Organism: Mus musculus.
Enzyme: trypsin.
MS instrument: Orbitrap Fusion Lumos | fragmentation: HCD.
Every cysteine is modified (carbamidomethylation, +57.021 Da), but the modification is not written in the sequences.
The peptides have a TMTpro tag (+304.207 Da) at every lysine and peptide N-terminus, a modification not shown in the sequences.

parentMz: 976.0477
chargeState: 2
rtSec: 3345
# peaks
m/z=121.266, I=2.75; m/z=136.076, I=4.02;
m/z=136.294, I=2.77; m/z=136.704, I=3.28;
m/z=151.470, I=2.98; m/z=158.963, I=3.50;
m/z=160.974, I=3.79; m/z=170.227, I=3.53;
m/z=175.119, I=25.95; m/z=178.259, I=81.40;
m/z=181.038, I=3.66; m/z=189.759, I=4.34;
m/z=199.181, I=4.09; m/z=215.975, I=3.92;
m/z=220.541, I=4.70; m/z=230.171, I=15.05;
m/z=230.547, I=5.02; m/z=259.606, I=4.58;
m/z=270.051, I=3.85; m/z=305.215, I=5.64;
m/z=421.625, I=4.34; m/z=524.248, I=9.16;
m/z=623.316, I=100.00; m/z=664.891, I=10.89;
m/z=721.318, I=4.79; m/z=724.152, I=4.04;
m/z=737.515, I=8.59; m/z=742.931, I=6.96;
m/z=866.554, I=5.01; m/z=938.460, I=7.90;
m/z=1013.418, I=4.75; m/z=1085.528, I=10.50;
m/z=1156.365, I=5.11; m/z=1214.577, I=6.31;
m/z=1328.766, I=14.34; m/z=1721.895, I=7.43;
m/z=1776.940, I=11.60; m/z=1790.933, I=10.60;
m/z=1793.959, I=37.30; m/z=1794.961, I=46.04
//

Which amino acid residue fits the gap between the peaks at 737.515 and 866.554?
Difference 129.039, in line with glutamate (E) (residue mass 129.043).

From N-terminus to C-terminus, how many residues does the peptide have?
Peptide length = 11 residues.

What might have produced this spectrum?
KEFSIDVGYER
Assignment confidence: 99%

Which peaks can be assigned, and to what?
175.119 -> y1 | 524.248 -> y4 | 623.316 -> y5 | 938.460 -> y8 | 1085.528 -> y9 | 1214.577 -> y10 | 737.515 -> b1 | 866.554 -> b2 | 1328.766 -> b6 | 664.891 -> b6²⁺ | 742.931 -> b8²⁺ | 1776.940 -> b10 | 721.318 -> y6-NH3 | 136.076 -> imm Y | 305.215 -> whole tag

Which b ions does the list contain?
b1, b2, b6, b8 and b10.

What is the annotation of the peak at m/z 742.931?
The peak at m/z 742.931 is b8²⁺: the first 8 residues (KEFSIDVG), charge 2+.

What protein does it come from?
Actin-related protein 3 (Actr3, Q99JY9), residues 265 to 275.

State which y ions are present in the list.
y1, y4, y5, y8, y9 and y10.